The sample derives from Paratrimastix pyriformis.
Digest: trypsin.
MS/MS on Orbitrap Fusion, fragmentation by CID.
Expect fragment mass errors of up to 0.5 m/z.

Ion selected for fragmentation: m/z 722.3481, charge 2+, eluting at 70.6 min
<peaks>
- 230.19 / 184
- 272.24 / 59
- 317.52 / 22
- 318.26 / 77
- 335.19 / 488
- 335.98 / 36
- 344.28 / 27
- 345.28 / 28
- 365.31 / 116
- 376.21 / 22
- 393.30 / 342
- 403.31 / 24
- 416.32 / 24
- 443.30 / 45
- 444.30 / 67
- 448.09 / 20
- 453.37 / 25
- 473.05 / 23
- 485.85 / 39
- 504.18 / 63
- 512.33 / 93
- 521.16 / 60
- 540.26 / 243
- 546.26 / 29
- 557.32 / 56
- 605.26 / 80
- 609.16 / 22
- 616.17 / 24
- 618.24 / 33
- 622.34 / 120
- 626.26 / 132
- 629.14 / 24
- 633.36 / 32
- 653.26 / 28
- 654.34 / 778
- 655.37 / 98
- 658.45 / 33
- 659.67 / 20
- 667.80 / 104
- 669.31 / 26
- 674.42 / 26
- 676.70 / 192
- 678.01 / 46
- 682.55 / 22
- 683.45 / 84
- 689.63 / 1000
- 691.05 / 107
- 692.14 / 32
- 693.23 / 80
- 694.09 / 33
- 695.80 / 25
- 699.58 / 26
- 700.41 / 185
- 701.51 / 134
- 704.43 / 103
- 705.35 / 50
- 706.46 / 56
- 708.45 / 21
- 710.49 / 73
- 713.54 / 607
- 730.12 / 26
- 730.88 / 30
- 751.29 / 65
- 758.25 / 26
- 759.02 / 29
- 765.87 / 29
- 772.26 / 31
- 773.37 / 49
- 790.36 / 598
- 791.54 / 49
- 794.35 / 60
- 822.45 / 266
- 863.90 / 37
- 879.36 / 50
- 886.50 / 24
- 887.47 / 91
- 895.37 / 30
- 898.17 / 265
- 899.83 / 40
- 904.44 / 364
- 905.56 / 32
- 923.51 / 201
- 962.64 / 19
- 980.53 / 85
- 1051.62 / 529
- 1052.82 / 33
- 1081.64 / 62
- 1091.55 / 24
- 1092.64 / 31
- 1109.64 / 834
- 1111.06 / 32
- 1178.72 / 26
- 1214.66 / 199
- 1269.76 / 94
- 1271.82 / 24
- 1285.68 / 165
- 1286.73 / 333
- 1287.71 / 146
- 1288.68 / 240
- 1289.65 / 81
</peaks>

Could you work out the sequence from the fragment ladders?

A neutral mass of 1442.682 Da follows from the precursor at m/z 722.3481 with charge 2+.

y ions: C-terminus first, starting mass water plus a proton (19.018):
y2 335.19: +316.17 = a gap that may be C(+57.02) + R (this step gives no order)
y? 521.16: +185.97 = a gap that may be W, or A + D, or E + G, or S + V (this step gives no order)
y? 622.34: +101.18 = T
y? 693.23: +70.89 = A
y? 790.36: +97.13 = P
y? 904.44: +114.08 = N
y? 1051.62: +147.18 = F
From the last y ion to the whole peptide (MH+): 392.07 = Y with the terminal +229.16

Reading from the N-terminal end, the b series starts at a proton (1.007):
b1 393.30: +392.29 = Y with the terminal +229.16
b2 540.26: +146.96 = F
b3 654.34: +114.08 = N
b5 822.45: +168.11 = a gap that may be A + P (this step gives no order)
b6 923.51: +101.06 = T
b7 980.53: +57.02 = G
b8 1109.64: +129.11 = E
From the final b ion to the whole peptide (MH+ minus water): 316.04 = a gap that may be C(+57.02) + R (this step gives no order)

That gives (tmt)-YFNPATGE[316.17]; these steps do not settle the rest.

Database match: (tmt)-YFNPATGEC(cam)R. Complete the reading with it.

316.17 = C(cam)R (calculated 316.132)
Peptide mass: 1442.682 Da (calculated).

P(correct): 99%
Peak annotations:
335.19 → y2
365.31 → a1
393.30 → b1
504.18 → y4-NH3
512.33 → a2
521.16 → y4
540.26 → b2
605.26 → y5-NH3
622.34 → y5
626.26 → a3
654.34 → b3
655.37 → b3 iso1
693.23 → y6
694.09 → y6 iso1
713.54 → parent-H2O++
773.37 → y7-NH3
790.36 → y7
791.54 → y7 iso1
822.45 → b5
886.50 → y8-H2O
887.47 → y8-NH3
904.44 → y8
923.51 → b6
962.64 → b7-H2O
980.53 → b7
1051.62 → y9
1091.55 → b8-H2O
1092.64 → b8-NH3
1109.64 → b8